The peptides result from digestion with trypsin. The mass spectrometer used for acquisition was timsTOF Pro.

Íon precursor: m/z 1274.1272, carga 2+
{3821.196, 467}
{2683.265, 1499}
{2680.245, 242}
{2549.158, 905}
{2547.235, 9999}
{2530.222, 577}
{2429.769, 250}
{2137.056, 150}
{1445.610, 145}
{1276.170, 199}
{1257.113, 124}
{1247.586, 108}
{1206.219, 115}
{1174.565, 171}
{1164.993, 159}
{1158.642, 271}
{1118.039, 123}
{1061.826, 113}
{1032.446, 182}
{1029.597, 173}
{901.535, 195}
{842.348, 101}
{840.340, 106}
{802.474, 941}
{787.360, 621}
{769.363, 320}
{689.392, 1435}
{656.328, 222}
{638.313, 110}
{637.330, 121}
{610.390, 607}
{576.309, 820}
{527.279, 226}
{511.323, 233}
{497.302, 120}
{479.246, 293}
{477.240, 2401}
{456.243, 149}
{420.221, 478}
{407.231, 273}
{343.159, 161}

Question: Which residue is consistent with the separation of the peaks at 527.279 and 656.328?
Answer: Here the gap is 129.049, a match for glutamate (E) with its residue mass of 129.043.

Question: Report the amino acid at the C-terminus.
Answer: R = arginine.

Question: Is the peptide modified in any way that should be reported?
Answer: The answer is no.

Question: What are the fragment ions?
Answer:
- precursor, 2547.235
- y(5), 477.240
- y(7), 689.392
- y(8), 802.474
- y(6), 576.309
- b(8), 787.360
- y(4), 420.221
- y(11), 1158.642
- b(6), 527.279
- b(7), 656.328
- y(9), 901.535
- b(10), 1032.446
- y(10), 1029.597
- internal AAAE, 343.159
- b(5), 456.243
- b(7)-18, 638.313

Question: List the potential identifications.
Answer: EALAAAEMNMDEIEQVILVGGSTR
Certainty: 0.99